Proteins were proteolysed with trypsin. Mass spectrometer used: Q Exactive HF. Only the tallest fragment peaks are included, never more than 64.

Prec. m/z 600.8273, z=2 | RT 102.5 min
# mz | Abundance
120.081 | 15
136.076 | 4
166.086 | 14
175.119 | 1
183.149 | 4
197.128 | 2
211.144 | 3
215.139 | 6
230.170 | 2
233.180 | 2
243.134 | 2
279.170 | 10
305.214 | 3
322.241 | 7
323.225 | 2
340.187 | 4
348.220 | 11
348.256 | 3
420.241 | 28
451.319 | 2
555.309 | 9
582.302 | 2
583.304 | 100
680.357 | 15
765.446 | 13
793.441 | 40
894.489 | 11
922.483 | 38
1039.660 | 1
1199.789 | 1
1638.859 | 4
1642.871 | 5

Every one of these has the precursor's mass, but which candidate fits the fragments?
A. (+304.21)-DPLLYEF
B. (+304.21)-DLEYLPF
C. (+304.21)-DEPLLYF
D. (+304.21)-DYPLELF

Best fit: D

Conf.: 99%
Fragment assignments: b2 (583.304), b4 (793.441), b5 (922.483), b1 (420.241), F immonium (120.081), b3 (680.357), y1 (166.086), a4 (765.446), a5 (894.489), y2 (279.170), a2 (555.309), internal LE-CO (215.139), internal PLE (340.187), Y immonium (136.076), internal PL-CO (183.149), tag ion (305.214), internal PL (211.144), internal LE (243.134)